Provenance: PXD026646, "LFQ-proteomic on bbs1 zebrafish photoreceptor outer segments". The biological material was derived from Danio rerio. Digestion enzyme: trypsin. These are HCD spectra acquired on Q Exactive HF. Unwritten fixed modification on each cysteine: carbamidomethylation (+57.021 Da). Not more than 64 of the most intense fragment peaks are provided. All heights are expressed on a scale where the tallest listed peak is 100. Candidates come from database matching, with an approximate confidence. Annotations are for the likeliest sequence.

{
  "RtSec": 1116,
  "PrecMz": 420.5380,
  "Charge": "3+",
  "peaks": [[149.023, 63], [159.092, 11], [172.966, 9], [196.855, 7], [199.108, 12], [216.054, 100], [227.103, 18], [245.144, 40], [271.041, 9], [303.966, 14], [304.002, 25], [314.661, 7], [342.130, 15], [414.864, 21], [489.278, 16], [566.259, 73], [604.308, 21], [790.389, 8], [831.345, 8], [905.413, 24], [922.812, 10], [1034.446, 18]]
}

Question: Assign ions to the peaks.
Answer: y9++ at 566.259; y4++ at 245.144; y7 at 905.413; parent-NH3+++ at 414.864; y5 at 604.308; b4-NH3++ at 227.103; y8 at 1034.446; y4 at 489.278; int PED at 342.130; imm. W at 159.092; y6 at 790.389

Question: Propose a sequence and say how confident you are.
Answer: KPEDWDDRAK (confidence 0.99)